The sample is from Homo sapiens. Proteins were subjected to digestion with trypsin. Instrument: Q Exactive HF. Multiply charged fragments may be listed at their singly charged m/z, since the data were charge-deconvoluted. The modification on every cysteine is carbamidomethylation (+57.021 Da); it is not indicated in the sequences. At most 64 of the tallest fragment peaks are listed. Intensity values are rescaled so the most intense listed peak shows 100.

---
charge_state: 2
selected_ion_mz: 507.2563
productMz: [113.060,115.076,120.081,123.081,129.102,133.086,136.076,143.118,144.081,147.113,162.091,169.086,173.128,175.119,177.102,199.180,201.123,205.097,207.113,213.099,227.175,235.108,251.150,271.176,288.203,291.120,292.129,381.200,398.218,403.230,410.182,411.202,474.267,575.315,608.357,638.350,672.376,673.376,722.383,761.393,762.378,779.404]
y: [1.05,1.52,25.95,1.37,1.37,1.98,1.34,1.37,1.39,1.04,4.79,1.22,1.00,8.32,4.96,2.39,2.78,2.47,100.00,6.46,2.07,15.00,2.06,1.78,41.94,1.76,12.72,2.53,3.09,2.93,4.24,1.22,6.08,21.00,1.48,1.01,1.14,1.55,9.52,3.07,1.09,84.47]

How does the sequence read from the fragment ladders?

Precursor (2+) at m/z 507.2563: neutral mass 1012.498 Da.

Stepping through the y ions from the C-terminus, beginning from water plus a proton (19.018):
y1 175.119: +156.101 = R
y2 288.203: +113.084 = L/I
y3 403.230: +115.027 = D
y4 474.267: +71.037 = A
y5 575.315: +101.048 = T
y6 722.383: +147.068 = F
y7 779.404: +57.021 = G
From the final y ion to the whole peptide (MH+): 234.10 = perhaps A + Y, or F + S, or H + P (order unknown)

We read the b series from the N-terminus, starting from a proton (1.007):
b2 235.108: +234.101 = perhaps A + Y, or F + S, or H + P (order unknown)
b3 292.129: +57.021 = G

From these steps alone: <gap 234.101>GFTADLR. L stands for leucine or isoleucine, which have the same mass.

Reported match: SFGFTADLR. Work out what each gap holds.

SF weighs 234.100, for the gap of 234.101.
Calculated mass 1012.498 Da; observed 1012.498 Da.

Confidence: 0.99
Annotation: imm F at 120.081, y1 at 175.119, FG-28 internal at 177.102, FG internal at 205.097, a2 at 207.113, b2 at 235.108, y2-17 at 271.176, y2 at 288.203, b3 at 292.129, y7-18^2+ at 381.200, y3 at 403.230, y4 at 474.267, y5 at 575.315, y6 at 722.383, y7-18 at 761.393, y7-17 at 762.378, y7 at 779.404